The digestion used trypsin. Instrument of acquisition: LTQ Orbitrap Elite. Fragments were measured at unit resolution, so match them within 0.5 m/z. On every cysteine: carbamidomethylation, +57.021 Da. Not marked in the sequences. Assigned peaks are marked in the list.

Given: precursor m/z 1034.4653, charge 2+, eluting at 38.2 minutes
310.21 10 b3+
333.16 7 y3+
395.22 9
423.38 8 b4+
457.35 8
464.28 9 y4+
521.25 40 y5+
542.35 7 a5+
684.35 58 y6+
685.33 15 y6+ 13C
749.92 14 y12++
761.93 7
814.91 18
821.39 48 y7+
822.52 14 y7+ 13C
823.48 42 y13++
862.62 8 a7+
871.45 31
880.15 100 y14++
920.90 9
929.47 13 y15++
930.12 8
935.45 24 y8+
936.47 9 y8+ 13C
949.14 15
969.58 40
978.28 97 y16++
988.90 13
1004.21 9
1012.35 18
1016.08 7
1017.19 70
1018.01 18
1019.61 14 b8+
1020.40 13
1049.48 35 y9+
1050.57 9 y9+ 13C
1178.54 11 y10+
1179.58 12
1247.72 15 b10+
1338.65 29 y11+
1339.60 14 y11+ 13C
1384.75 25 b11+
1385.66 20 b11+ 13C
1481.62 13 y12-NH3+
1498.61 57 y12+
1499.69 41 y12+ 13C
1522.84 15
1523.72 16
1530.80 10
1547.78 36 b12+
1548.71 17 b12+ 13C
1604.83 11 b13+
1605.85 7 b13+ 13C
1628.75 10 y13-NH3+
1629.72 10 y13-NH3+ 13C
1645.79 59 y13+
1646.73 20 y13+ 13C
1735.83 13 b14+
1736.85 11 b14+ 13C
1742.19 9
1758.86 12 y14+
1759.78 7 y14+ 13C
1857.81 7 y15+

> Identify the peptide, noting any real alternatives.
IPVIFCCENNHYGMGTR, 99%

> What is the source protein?
pyruvate dehydrogenase (acetyl-transferring) (Tb10.389.0890, Q388X3), residues 207 to 223.